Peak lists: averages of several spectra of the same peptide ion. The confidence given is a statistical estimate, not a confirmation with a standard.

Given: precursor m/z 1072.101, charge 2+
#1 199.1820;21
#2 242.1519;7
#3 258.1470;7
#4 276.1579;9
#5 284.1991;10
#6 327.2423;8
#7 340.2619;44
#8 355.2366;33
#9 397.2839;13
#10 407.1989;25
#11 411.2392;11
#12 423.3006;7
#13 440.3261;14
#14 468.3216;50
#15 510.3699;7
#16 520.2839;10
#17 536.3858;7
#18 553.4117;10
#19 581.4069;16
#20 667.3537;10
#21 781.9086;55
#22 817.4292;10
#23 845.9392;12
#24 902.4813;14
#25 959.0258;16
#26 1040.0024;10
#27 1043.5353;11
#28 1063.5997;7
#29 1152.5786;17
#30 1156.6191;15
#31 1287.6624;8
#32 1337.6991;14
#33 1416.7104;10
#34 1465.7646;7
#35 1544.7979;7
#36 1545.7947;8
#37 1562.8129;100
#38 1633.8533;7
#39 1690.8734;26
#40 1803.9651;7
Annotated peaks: 276.1579 y2 | 407.1989 y3 | 520.2839 y4 | 667.3537 y5 | 1152.5786 y10 | 1337.6991 y12 | 1465.7646 y14 | 1562.8129 y15 | 781.9086 y15²⁺ | 1633.8533 y16 | 817.4292 y16²⁺ | 1690.8734 y17 | 845.9392 y17²⁺ | 1803.9651 y18 | 902.4813 y18²⁺ | 959.0258 y19²⁺ | 340.2619 b3 | 510.3699 b5 | 581.4069 b6 | 258.1470 y2-H2O | 1544.7979 y15-H2O | 1545.7947 y15-NH3 | 199.1820 a2 | 553.4117 a6 | 1063.5997 p-NH3²⁺ | 242.1519 int LGA | 284.1991 int LLG | 355.2366 int LLGA | 397.2839 int ILLG | 411.2392 int PGAGK
Proposed peptide: IILLGAPGAGKGTQAQFIMEK, 0.99
PTMs: none
Monoisotopic mass: 2142.1871 Da
Intensity explained: 79%
Cleavages seen: 12 of 20
Species: Escherichia coli
Order taken from the database: G8-A9, G10-K11, G12-Q16, E20-K21

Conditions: Sample source (organism): Escherichia coli. The experiment used HCD for fragmentation.